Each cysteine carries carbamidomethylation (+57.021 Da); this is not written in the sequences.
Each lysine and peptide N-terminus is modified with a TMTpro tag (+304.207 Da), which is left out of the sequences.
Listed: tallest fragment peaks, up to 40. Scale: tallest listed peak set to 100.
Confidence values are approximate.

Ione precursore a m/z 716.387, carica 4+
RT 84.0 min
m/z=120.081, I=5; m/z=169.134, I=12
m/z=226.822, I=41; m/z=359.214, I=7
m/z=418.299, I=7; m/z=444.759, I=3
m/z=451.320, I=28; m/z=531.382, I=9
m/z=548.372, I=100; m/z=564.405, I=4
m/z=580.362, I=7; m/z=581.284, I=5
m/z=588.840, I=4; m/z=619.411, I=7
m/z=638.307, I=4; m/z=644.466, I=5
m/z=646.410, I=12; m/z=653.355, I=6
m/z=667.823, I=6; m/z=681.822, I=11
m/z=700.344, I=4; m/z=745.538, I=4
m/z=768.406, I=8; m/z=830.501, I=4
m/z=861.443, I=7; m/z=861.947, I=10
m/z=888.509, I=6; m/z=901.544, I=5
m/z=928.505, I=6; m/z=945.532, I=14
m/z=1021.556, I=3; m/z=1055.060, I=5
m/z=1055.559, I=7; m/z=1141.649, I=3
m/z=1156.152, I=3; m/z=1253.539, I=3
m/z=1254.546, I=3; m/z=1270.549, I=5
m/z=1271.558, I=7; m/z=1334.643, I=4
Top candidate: LIDANGGPVWTEEGFAALHEK (99%)
Modified residues: only the fixed ones
Calculated monoisotopic mass: 2861.5209 Da
Backbone bonds with an ion: 14 of 20
Identified fragments:
- imm. F, 120.081
- y3++, 359.214
- b1, 418.299
- y1, 451.320
- b2, 531.382
- y2, 580.362
- y8++, 588.840
- b3, 646.410
- y9++, 653.355
- y11++, 768.406
- y4, 830.501
- y12++, 861.443
- y12++ isotope, 861.947
- b6, 888.509
- y5, 901.544
- b7-NH3, 928.505
- b7, 945.532
- b9, 1141.649

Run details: Digestion of the proteins employed trypsin. Spectra from Orbitrap Fusion Lumos.